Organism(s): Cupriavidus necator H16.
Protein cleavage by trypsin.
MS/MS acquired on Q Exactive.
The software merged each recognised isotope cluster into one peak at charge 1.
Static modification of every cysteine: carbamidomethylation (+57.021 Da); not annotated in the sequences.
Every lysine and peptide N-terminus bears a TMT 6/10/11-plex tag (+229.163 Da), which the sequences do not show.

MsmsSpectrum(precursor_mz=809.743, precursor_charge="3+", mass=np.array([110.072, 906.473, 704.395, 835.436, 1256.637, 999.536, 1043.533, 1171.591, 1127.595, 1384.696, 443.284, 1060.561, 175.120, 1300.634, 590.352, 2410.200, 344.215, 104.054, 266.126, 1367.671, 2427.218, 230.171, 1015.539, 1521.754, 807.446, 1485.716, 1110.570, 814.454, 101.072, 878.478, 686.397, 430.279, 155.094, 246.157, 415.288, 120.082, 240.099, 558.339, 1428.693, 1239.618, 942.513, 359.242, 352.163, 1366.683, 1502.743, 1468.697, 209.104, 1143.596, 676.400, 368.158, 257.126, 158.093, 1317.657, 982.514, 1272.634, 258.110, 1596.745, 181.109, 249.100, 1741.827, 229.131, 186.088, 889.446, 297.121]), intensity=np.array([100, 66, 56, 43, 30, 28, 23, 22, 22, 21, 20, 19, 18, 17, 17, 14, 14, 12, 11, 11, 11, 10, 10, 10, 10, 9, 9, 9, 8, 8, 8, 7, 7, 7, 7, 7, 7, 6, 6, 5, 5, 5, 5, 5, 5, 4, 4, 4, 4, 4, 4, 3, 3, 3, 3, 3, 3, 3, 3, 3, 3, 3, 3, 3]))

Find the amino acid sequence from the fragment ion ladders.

The neutral mass is 2426.207 Da for the 3+ precursor at m/z 809.743.

The y series goes from the C-terminus, and its starting value is water plus a proton (19.018):
y1 175.120: +156.102 = R
y2 246.157: +71.037 = A
y3 359.242: +113.085 = L/I
y4 430.279: +71.037 = A
y5 558.339: +128.060 = Q
y6 686.397: +128.058 = Q
y7 814.454: +128.057 = Q
y8 942.513: +128.059 = Q
y9 999.536: +57.023 = G
y10 1127.595: +128.059 = Q
y11 1256.637: +129.042 = E
y12 1384.696: +128.059 = Q
y13 1521.754: +137.058 = H
Going from the last y ion to the whole peptide (MH+): 905.46 = a gap, left open

Start at 1.007 (a proton) and follow the b series from the N-terminus:
b1 344.215: +343.208 = N with the terminal +229.16
b2 443.284: +99.069 = V
b3 590.352: +147.068 = F
b4 704.395: +114.043 = N
b5 835.436: +131.041 = M
b6 906.473: +71.037 = A
b7 1043.533: +137.060 = H
b8 1171.591: +128.058 = Q
b9 1300.634: +129.043 = E
b10 1428.693: +128.059 = Q
b11 1485.716: +57.023 = G
b13 1741.827: +256.111 = tentatively Q + Q

The matching peptide is NVFNMAHQEQGQQQQALAR; 2426.208 Da is its calculated mass. The ladders do not distinguish L from I.

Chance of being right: 0.99
Ions assigned: imm Q 101.07 | imm M 104.05 | imm H 110.07 | imm F 120.08 | y1-17 158.09 | y1 175.12 | internal AH-28 181.11 | internal QG 186.09 | internal AH 209.10 | y2-17 229.13 | whole tag 230.17 | internal QE-18 240.10 | y2 246.16 | internal QQ 257.13 | internal QE 258.11 | internal HQ 266.13 | b1 344.22 | y3 359.24 | a2 415.29 | y4 430.28 | b2 443.28 | y5 558.34 | b3 590.35 | a4 676.40 | y6 686.40 | b4 704.40 | a5 807.45 | y7 814.45 | b5 835.44 | a6 878.48 | b6-17 889.45 | b6 906.47 | y8 942.51 | y9-17 982.51 | y9 999.54 | a7 1015.54 | b7 1043.53 | y10-17 1110.57 | y10 1127.60 | a8 1143.60 | b8 1171.59 | y11-17 1239.62 | y11 1256.64 | a9 1272.63 | b9 1300.63 | y12-18 1366.68 | y12-17 1367.67 | y12 1384.70 | b10 1428.69 | b11-17 1468.70 | b11 1485.72 | y13 1521.75 | b12-17 1596.75 | b13 1741.83 | p 2427.22